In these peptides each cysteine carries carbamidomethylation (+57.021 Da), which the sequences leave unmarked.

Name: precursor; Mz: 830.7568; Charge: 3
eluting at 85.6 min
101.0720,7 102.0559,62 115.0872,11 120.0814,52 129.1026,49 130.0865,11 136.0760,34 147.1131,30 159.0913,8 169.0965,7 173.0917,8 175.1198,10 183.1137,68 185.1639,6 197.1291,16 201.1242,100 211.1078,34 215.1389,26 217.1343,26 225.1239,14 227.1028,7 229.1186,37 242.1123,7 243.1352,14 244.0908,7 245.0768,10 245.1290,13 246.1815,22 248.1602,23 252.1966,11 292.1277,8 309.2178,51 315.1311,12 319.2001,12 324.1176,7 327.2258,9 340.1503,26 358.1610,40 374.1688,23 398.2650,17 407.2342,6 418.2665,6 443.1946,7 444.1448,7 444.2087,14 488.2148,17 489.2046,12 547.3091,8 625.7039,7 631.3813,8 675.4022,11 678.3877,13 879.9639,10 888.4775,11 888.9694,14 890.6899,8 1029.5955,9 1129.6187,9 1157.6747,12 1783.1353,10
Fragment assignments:
| m/z | ion |
|---|---|
| 101.0720 | imm Q |
| 102.0559 | a1 |
| 120.0814 | imm F |
| 129.1026 | y1-H2O |
| 130.0865 | y1-NH3 |
| 147.1131 | y1 |
| 173.0917 | internal AT |
| 201.1242 | a2 |
| 211.1078 | b2-H2O |
| 215.1389 | internal EL-CO |
| 217.1343 | internal PF-CO |
| 225.1239 | internal EL-H2O |
| 229.1186 | b2 |
| 243.1352 | internal EL |
| 244.0908 | internal EN |
| 245.0768 | internal ED |
| 245.1290 | internal PF |
| 248.1602 | y2 |
| 319.2001 | y3 |
| 340.1503 | b3-H2O |
| 358.1610 | b3 |
| 374.1688 | internal PFE |
| 418.2665 | y4 |
| 488.2148 | internal PFEN |
| 547.3091 | y5 |
| 675.4022 | y6 |
| 879.9639 | y16-NH3++ |
| 888.4775 | y16++ |
Interpretation: EVELEDPFENMGAQLLKEVATK
Assignment confidence: 0.90
Other candidates: none
Theoretical neutral mass: 2489.2360 Da | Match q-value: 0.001 | Measured neutral mass: 2489.249 Da | Order not shown by the fragments: E1-V2, L4-D6, P7-L16

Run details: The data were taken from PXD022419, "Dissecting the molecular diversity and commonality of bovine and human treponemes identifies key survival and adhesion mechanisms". The sample: material: cell pellet. The peptides result from digestion with trypsin. MS used: Q Exactive.